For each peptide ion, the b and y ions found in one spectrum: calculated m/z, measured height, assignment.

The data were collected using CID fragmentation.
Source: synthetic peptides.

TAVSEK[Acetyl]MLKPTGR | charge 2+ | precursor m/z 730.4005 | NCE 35
232.140   1 y2, 272.160   3 b3, 333.188   12 y3, 359.193   1 b4, 395.194   3 b7++, 430.241   100 y4
451.736   1 b8++, 486.787   9 y8++, 488.235   4 b5, 515.784   4 b9++, 551.308   6 y9++, 558.336   46 y5
594.824   33 y10++, 614.834   2 b11++, 643.345   9 b12++, 644.358   37 y11++, 658.341   14 b6, 671.420   27 y6
679.877   6 y12++, 789.381   13 b7, 802.460   28 y7, 902.465   17 b8, 972.566   23 y8, 1030.560   11 b9
1101.609   8 y9, 1127.613   4 b10, 1188.641   23 y10, 1228.661   2 b11, 1285.682   1 b12, 1287.709   2 y11

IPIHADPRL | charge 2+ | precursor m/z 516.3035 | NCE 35
324.228   2 b3, 354.693   2 y6++, 385.256   100 y3, 411.235   1 y7++, 450.756   9 b8++, 459.761   5 y8++
461.287   2 b4, 571.320   1 y5, 647.351   86 b6, 708.379   2 y6

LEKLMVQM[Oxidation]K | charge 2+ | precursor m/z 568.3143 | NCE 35
243.134   11 b2, 294.148   11 y2, 357.715   2 b6++, 371.229   11 b3, 383.204   2 y6++, 422.207   11 y3
447.251   100 y7++, 484.313   39 b4, 495.262   7 b8++, 511.772   17 y8++, 521.275   30 y4, 615.353   20 b5
652.316   52 y5, 714.422   20 b6, 765.400   63 y6, 842.480   4 b7, 893.495   26 y7, 989.516   9 b8

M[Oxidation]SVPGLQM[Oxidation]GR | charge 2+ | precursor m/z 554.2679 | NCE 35
235.075   13 b2, 334.143   46 b3, 379.176   2 y3, 387.700   8 y7++, 437.234   5 y8++, 507.234   4 y4
601.301   1 b6, 677.340   2 y6, 729.360   1 b7, 774.393   100 y7, 873.461   2 y8

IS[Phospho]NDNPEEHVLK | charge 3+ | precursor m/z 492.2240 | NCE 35
147.113   3 y1, 180.136   2 y3++, 248.666   4 y4++, 260.197   8 y2, 281.090   6 b2, 313.187   8 y5++
359.265   8 y3, 377.708   2 y6++, 395.133   3 b3, 426.235   57 y7++, 483.256   100 y8++, 496.324   3 y4
510.160   13 b4, 540.770   11 y9++, 558.703   7 b9++, 597.791   20 y10++, 608.238   7 b10++, 624.203   25 b5
625.367   34 y5, 664.780   3 b11++, 681.290   37 y11++, 754.409   5 y6, 850.298   10 b7, 851.462   13 y7
965.505   2 y8

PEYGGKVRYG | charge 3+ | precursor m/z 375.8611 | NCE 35
227.103   11 b2, 239.103   5 y2, 247.640   6 y4++, 311.687   4 y5++, 316.656   4 b6++, 340.198   5 y6++
366.190   7 b7++, 368.709   5 y7++, 390.166   3 b3, 395.204   17 y3, 444.240   4 b8++, 447.187   2 b4
450.240   100 y8++, 494.272   38 y4, 504.209   7 b5, 514.762   55 y9++, 525.772   2 b9++, 622.367   1 y5
632.304   3 b6, 679.389   1 y6, 736.410   3 y7

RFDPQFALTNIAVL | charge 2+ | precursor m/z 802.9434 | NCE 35
419.204   2 b3, 529.334   1 y5, 595.801   3 b10++, 630.382   4 y6, 644.315   3 b5, 652.343   14 b11++
687.862   54 b12++, 737.396   100 b13++, 743.466   2 y7, 791.383   2 b6, 862.421   5 b7, 961.572   1 y9
975.505   8 b8, 1076.552   3 b9, 1186.683   1 y11, 1190.595   3 b10, 1303.679   4 b11, 1374.716   5 b12

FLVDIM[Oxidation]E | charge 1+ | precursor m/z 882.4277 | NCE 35
261.160   6 b2, 295.096   21 y2, 360.228   3 b3, 408.180   21 y3, 475.255   43 b4, 523.207   25 y4
588.339   100 b5, 622.275   41 y5, 735.375   71 b6